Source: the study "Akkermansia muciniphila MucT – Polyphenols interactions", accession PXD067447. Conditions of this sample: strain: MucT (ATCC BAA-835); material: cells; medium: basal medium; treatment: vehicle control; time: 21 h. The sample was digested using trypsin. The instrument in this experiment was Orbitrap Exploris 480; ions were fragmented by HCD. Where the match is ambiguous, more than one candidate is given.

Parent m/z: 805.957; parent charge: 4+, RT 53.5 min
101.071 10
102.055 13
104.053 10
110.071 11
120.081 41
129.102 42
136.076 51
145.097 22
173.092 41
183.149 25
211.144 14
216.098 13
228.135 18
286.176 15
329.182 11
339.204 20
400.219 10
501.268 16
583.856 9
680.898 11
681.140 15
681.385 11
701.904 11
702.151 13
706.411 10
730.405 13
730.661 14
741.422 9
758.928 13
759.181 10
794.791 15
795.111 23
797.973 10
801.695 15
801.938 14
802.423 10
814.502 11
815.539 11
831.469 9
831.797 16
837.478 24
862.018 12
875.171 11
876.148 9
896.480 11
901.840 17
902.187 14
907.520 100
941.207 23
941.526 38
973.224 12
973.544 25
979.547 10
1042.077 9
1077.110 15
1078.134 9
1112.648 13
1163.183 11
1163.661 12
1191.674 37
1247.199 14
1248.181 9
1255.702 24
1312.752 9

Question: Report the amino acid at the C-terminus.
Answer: Arginine, symbol R.

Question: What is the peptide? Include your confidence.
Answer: TAINTPIQGTAADMIKIAMIHVDKLLKGTR [very strong, 99%]

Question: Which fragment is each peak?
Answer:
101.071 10 imm Q
102.055 13 none
104.053 10 imm M
110.071 11 imm H
120.081 41 none
129.102 42 none
136.076 51 none
145.097 22 a2
173.092 41 b2
183.149 25 internal PI-CO
211.144 14 internal PI
216.098 13 internal NT
228.135 18 internal IN
286.176 15 b3
329.182 11 internal INT
339.204 20 internal PIQ
400.219 10 b4
501.268 16 b5
583.856 9 y10²⁺
680.898 11 none
681.140 15 none
681.385 11 none
701.904 11 none
702.151 13 none
706.411 10 none
730.405 13 none
730.661 14 none
741.422 9 y13²⁺
758.928 13 none
759.181 10 none
794.791 15 y22³⁺
795.111 23 none
797.973 10 y14²⁺
801.695 15 p-NH3⁴⁺
801.938 14 none
802.423 10 none
814.502 11 none
815.539 11 y7
831.469 9 none
831.797 16 none
837.478 24 y23³⁺
862.018 12 y15²⁺
875.171 11 y24³⁺
876.148 9 none
896.480 11 b9
901.840 17 none
902.187 14 none
907.520 100 y25³⁺
941.207 23 y26³⁺
941.526 38 none
973.224 12 none
973.544 25 none
979.547 10 none
1042.077 9 none
1077.110 15 y19²⁺
1078.134 9 none
1112.648 13 y20²⁺
1163.183 11 y21²⁺
1163.661 12 none
1191.674 37 y22²⁺
1247.199 14 y23-NH3²⁺
1248.181 9 none
1255.702 24 y23²⁺
1312.752 9 none